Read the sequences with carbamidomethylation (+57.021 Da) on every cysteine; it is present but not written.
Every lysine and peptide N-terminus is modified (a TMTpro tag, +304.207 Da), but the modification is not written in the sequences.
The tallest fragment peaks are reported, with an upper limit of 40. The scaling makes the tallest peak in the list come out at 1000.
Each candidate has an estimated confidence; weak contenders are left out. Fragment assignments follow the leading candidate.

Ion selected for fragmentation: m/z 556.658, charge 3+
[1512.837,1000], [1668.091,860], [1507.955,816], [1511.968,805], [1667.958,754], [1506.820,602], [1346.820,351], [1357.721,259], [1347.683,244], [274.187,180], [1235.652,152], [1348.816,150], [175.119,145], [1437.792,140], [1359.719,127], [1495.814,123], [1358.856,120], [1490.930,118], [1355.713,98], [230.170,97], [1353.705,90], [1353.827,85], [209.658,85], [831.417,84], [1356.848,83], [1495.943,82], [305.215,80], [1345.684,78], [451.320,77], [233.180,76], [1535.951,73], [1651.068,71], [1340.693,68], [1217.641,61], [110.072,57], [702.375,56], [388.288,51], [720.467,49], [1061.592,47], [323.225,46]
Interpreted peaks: y1 +K = 451.320; b7 = 1217.641; y6-17 = 1061.592; b3-17 = 702.375; b4-17 = 831.417; parent = 1667.958; cleaved tag = 305.215
Proposed sequence: EREELQQK
Posterior probability: 55%
Observed mass: 1666.952 Da

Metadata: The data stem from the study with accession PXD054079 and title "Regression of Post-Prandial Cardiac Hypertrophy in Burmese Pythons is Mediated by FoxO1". In terms of species, the sample is from Python bivittatus. Experimental condition: material: heart ventricle tissue; mixed: pooled feeding timepoints (TMT multiplex). The enzyme used for digestion was trypsin. Spectrometer: Q Exactive HF-X. Fragment peaks have been charge-reduced to 1+ wherever their charge could be determined.